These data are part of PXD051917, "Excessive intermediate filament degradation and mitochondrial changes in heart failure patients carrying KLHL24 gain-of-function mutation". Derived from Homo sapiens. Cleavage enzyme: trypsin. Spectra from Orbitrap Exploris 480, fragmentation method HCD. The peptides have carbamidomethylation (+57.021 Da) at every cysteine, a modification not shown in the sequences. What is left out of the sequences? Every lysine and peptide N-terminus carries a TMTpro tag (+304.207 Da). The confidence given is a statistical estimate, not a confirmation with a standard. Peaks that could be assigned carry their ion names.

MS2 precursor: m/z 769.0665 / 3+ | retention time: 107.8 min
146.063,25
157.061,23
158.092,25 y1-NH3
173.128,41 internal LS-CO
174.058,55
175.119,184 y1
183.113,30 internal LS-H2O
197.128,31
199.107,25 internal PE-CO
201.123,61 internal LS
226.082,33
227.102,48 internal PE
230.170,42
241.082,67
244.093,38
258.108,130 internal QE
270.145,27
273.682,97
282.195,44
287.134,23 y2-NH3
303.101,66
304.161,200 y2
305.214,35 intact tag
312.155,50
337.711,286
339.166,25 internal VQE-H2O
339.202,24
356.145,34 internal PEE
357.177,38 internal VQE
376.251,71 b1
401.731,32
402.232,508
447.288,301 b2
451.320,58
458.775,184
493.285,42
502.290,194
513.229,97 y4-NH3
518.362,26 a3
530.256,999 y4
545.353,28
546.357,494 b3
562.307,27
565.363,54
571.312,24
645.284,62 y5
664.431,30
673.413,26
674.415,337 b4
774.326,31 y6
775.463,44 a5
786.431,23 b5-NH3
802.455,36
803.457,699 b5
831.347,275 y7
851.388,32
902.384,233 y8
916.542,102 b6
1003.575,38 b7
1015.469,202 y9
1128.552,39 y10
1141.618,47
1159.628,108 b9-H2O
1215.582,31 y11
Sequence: AAVQELSSSILAGEDPEER
Confidence in the match: 99%
Not ruled out: none close
PTMs: only the fixed ones
Mass error: +0.3 ppm
Matched intensity: 70%
Backbone bonds with an ion: 17 of 18
Organism: Homo sapiens
Observed mass: 2304.178 Da
Order taken from the database: P16-E17